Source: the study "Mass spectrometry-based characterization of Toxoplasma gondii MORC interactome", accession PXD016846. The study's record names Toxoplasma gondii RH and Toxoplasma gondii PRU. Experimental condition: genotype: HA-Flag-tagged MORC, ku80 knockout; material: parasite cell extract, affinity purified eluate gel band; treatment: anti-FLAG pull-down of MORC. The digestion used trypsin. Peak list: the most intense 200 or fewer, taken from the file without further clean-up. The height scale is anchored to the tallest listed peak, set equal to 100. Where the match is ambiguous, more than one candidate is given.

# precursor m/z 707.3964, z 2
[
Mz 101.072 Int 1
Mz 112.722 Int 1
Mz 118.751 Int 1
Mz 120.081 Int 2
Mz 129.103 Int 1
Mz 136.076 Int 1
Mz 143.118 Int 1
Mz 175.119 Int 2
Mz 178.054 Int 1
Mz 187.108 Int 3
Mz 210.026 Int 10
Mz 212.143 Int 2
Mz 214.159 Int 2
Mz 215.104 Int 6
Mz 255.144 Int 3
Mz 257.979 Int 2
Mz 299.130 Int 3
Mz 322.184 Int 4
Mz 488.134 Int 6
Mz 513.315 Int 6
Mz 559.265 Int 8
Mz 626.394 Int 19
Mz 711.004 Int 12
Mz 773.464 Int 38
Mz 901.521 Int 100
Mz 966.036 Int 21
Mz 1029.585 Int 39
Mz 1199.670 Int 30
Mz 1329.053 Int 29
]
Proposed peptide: DVGLQQFIQLPR - very strong
Modifications: none
Chemical formula: C64H104N18O18
Calculated monoisotopic mass: 1412.7776 Da
Precursor error: +0.5 ppm
Explained intensity: 70%
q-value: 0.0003
From protein: Dynamin-like protein, putative (BN1205_058930, B9Q341)
Protein positions: 51-62
Taxon: Toxoplasma gondii
Annotation: 101.072 imm. Q | 120.081 imm. F | 175.119 y1 | 187.108 a2 | 215.104 b2 | 255.144 y2-17 | 513.315 y4 | 626.394 y5 | 773.464 y6 | 901.521 y7 | 1029.585 y8 | 1199.670 y10